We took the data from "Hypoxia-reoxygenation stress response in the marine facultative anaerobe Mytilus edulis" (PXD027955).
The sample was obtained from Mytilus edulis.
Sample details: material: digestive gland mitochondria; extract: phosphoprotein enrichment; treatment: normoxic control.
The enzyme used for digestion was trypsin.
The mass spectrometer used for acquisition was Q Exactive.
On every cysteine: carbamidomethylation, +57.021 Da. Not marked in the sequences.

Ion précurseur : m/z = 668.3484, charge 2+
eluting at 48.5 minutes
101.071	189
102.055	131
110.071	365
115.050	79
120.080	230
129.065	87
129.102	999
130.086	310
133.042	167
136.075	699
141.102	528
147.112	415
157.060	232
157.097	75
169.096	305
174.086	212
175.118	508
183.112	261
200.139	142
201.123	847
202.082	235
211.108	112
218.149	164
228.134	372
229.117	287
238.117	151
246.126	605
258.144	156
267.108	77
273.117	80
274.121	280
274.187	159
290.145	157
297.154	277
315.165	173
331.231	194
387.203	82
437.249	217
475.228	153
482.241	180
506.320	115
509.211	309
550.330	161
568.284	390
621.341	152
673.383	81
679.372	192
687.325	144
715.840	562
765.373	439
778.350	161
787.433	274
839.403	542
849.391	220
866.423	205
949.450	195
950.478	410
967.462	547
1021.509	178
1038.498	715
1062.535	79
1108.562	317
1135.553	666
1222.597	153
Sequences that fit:
- INSAYNNEVLAK [99%]
Calculated mass: 1334.6830 Da; Precursor mass error: -0.6 ppm; Share of listed intensity explained: 35%; Taxon: Mytilus edulis; Neutral mass: 1334.682 Da; Order taken from the database: N7-V9
Marked peaks: 102.055 is imm E, 129.102 is y1-H2O, 130.086 is y1-NH3, 136.075 is imm Y, 147.112 is y1, 200.139 is a2, 201.123 is y2-NH3, 211.108 is b2-NH3, 218.149 is y2, 228.134 is b2, 273.117 is int NSA, 297.154 is b3-H2O, 315.165 is b3, 331.231 is y3, 673.383 is y6, 787.433 is y7, 950.478 is y8, 1021.509 is y9, 1108.562 is y10, 1222.597 is y11